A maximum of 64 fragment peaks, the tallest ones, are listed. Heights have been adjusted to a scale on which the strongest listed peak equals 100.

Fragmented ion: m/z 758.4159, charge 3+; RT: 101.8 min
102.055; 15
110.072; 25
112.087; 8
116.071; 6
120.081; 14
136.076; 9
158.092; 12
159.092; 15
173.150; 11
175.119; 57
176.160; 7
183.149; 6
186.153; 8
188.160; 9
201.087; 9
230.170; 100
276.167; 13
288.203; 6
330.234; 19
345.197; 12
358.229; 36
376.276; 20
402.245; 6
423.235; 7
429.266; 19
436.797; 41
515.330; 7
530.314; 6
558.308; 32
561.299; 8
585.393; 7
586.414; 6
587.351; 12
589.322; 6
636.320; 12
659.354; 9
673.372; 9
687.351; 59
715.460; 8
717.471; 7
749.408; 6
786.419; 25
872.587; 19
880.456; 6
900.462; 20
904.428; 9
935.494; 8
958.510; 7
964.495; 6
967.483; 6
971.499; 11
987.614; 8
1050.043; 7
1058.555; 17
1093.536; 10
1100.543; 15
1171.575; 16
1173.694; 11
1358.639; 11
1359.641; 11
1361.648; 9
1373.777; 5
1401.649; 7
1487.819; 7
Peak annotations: 230.170 (whole tag); 687.351 (b4); 175.119 (y1); 436.797 (y5^2+); 358.229 (b1); 558.308 (b3); 786.419 (b5); 900.462 (b6); 872.587 (y5); 429.266 (b2); 330.234 (a1); 159.092 (imm W); 102.055 (imm E); 1100.543 (b8); 587.351 (y7^2+); 158.092 (y1-NH3); 971.499 (b7); 1173.694 (y7); 659.354 (a4); 201.087 (internal AE); 112.087 (imm R-NH3); 987.614 (y6); 515.330 (y4); 1401.649 (b10); 958.510 (y14^2+); 585.393 (internal K[TMT6plex]LN); 1487.819 (y10); 288.203 (y2); 530.314 (a3); 402.245 (y3); 1373.777 (y9)
Rank 1: [TMT6plex]-QAEEVNAEWDK[TMT6plex]LNLR [near certain, 99%]
PTMs: a TMT 6/10/11-plex tag on the N-terminus and a TMT 6/10/11-plex tag on K11 | Chemical formula: C94[13C]8H163N25[15N]2O31 | Monoisotopic mass: 2272.2217 Da | Precursor mass error: +1.8 ppm | Bond coverage: 14 of 14 | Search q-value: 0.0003 | Species: Mus musculus | Observed mass: 2272.226 Da | Residues whose order the peaks leave open: none

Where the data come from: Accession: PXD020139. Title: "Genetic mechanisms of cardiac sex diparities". Species: Mus musculus. Conditions of this sample: material: heart; mixed conditions: sexes and strains or genotypes in one TMT set; fraction: 3. The proteins had been digested by trypsin. Acquisition details: instrument Q Exactive HF, fragmentation HCD.